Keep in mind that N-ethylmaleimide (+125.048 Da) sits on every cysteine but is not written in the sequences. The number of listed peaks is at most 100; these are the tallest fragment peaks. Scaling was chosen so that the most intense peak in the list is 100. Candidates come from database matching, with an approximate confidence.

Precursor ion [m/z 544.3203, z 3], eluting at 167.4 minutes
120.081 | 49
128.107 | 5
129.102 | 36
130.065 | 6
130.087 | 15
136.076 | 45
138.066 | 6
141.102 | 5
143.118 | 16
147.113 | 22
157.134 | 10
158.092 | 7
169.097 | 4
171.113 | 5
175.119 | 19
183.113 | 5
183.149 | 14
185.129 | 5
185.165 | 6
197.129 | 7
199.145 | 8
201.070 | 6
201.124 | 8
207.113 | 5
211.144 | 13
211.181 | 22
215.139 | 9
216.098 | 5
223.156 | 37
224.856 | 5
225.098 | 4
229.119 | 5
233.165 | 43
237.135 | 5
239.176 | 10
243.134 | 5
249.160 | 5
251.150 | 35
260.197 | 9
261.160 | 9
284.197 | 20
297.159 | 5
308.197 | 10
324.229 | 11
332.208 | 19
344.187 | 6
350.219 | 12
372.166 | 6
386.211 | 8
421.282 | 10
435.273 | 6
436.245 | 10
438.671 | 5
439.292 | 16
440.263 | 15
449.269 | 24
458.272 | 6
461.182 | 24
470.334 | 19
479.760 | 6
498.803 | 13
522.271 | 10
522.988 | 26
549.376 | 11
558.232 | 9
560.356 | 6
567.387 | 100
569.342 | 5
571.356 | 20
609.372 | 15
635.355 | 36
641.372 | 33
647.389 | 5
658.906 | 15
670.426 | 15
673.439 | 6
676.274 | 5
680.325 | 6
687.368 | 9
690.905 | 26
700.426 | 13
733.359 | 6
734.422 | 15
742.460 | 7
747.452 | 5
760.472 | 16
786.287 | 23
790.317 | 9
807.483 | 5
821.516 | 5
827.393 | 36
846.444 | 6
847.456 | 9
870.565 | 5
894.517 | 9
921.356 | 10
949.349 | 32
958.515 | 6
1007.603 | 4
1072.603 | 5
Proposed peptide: HIVPLLSHVLSLM(+15.99)R
Confidence: 0.99
Modifications: oxidation on M13 | Mass error: +0.1 ppm | Intensity explained: 36% | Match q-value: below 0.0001 | Protein match: RanBP21 (Ranbp21, Q9BP41) | Location: 785-798 | Observed mass: 1629.939 Da
What each peak is: 158.092: y1-17 | 175.119: y1 | 223.156: a2 | 251.150: b2 | 324.229: internal PLL | 332.208: b3-18 | 350.219: b3 | 436.245: y7^2+ | 440.263: b8-18^2+ | 449.269: b8^2+ | 458.272: y4-64 | 479.760: y8^2+ | 498.803: b9^2+ | 522.271: y4 | 522.988: precursor-64^3+ | 560.356: b5 | 571.356: y5-64 | 609.372: y11-64^2+ | 635.355: y5 | 641.372: y11^2+ | 647.389: internal PLLSHV | 658.906: y12-64^2+ | 670.426: y6-64 | 673.439: b6 | 690.905: y12^2+ | 734.422: y6 | 742.460: b7-18 | 747.452: y13^2+ | 760.472: b7 | 807.483: y7-64 | 894.517: y8-64 | 958.515: y8 | 1007.603: y9-64
Likely also present: AYHADCYIPPLLK (3+), giving 147.113: y1 | 260.197: y2 | 372.166: b3 | 470.334: y4 | 558.232: b5 | 567.387: y5 | 786.287: b6 | 949.349: b7

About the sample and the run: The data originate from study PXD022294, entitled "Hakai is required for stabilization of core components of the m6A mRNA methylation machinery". The specimen is from Drosophila melanogaster. Recorded for this sample: strain: S2R+; material: cells; genotype: control knockdown (lacZ dsRNA). Proteins were digested with trypsin. Fragmentation was carried out by HCD, with Q Exactive Plus as the instrument.